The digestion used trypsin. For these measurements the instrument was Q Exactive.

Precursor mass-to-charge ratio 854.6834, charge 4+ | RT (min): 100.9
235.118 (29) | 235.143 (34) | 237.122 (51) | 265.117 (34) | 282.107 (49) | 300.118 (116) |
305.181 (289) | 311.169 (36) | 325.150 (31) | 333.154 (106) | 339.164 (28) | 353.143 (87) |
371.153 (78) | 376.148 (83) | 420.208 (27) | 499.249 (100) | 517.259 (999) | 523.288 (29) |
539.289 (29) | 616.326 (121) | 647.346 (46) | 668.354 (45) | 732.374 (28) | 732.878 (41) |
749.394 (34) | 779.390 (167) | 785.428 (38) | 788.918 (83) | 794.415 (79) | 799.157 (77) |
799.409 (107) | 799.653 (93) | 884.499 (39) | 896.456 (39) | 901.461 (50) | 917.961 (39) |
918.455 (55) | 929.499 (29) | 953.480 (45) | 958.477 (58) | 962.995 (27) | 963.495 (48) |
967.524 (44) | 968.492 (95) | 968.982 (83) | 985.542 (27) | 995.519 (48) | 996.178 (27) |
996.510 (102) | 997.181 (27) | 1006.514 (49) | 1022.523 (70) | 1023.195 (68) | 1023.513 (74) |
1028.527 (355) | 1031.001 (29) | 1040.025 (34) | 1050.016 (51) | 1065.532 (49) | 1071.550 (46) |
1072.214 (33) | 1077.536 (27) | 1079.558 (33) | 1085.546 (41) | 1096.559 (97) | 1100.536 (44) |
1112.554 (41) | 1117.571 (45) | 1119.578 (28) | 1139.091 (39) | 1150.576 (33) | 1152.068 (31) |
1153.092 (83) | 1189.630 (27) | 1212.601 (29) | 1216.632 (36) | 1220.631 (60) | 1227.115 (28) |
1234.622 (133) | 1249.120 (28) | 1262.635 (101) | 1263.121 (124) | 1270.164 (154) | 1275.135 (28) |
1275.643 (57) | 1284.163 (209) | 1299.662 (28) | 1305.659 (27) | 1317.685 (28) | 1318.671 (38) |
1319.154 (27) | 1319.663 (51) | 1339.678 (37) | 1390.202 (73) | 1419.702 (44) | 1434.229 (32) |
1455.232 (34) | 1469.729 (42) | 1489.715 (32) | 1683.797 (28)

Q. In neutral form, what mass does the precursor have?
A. First m/z − 1.00728, then × 4: 3414.704 Da.

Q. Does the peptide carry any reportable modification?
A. No, none to report.

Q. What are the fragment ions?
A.
305.181 y3 +SAK
420.208 y4 +D
517.259 y5 +P
616.326 y6 +V
779.390 y7 +Y
1006.514 y10 +GGI
539.289 y11^2+ +A
732.374 y14^2+ +ERT
788.918 y15^2+ +L
917.961 y17^2+ +EE
968.492 y18^2+ +T
1050.016 y19^2+ +Y
1100.536 y20^2+ +T
958.477 y26^3+
996.178 y27^3+ +L
1028.527 y28^3+ +P
333.154 b3 +GFQ
1117.571 b10
1216.632 b11 +V
1317.685 b12 +T
1262.635 b23^2+
1319.154 b24^2+ +I
499.249 y5-18
953.480 b9-17
1299.662 b12-18
237.122 int. TY-28
265.117 int. TY
282.107 int. PDS-18
300.118 int. PDS
371.153 int. PDSA
732.878 y14^2+ iso1
918.455 y17^2+ iso1
1319.663 b24^2+ iso1

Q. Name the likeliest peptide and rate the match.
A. GFQPLGDRVFVTYTEELERTAGGIYVPDSAK, probability 99%

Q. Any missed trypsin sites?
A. After R8 and R19; 2 in total.